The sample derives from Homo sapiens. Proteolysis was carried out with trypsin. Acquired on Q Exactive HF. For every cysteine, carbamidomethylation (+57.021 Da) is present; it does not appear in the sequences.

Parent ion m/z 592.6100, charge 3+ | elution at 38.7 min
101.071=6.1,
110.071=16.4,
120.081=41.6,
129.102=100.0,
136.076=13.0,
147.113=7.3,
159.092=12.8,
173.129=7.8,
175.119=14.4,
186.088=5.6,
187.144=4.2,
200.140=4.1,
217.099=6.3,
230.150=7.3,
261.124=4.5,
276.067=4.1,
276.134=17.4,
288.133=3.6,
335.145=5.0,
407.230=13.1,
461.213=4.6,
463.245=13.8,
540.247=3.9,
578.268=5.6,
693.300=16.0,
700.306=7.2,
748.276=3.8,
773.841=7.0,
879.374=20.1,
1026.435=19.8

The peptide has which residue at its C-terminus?
K, lysine.

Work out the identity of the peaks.
101.071 → Q immonium
120.081 → F immonium
129.102 → y1-H2O
147.113 → y1
159.092 → W immonium
230.150 → b2
463.245 → y3
578.268 → y4
693.300 → y5
700.306 → y11(2+)
773.841 → y12(2+)
879.374 → y6

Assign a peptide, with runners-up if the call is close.
TKFSASQFWDDCRK [99%]